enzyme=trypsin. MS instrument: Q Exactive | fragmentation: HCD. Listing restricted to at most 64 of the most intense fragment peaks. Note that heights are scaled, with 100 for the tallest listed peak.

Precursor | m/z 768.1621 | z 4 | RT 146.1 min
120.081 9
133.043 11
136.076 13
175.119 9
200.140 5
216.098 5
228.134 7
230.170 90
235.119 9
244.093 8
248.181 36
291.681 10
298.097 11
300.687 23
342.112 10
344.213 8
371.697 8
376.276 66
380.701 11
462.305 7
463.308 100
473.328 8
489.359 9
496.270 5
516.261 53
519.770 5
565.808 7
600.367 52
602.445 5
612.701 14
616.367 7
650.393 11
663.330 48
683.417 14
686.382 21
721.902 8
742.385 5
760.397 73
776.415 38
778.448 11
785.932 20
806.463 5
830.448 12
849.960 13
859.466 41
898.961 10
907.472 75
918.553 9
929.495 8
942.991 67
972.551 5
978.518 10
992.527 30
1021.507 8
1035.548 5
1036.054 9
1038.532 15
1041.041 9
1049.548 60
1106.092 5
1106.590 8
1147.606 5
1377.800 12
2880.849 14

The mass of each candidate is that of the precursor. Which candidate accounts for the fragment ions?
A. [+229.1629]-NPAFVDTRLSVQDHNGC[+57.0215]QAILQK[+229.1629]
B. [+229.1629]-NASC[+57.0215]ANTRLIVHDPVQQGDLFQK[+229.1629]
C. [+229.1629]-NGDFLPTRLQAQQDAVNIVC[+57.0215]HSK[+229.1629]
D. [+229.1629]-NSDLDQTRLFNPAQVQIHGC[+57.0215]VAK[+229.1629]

Answer: C ([+229.1629]-NGDFLPTRLQAQQDAVNIVC[+57.0215]HSK[+229.1629]).

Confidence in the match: 99%
Labelled peaks: {"120.08": "imm F", "133.04": "imm C(cam)", "200.14": "int NI-CO", "216.10": "int QD-CO", "228.13": "int NI", "230.17": "whole tag", "244.09": "int QD", "291.68": "y(3)-H2O++", "298.10": "int C[+57.0215]H", "300.69": "y(3)++", "344.21": "b(1)", "371.70": "y(4)-H2O++", "376.28": "y(1)", "380.70": "y(4)++", "463.31": "y(2)", "516.26": "b(3)", "565.81": "b(8)++", "600.37": "y(3)", "663.33": "b(4)", "686.38": "b(10)++", "721.90": "b(11)++", "742.39": "y(4)-H2O", "760.40": "y(4)", "776.42": "b(5)", "785.93": "b(12)++", "849.96": "b(13)++", "859.47": "y(5)", "898.96": "b(14)-NH3++", "907.47": "b(14)++", "942.99": "b(15)++", "972.55": "y(6)", "992.53": "b(16)++", "1041.04": "b(17)-NH3++", "1049.55": "b(17)++", "1106.09": "b(18)++", "1106.59": "b(18)++ isotope", "1147.61": "y(18)++"}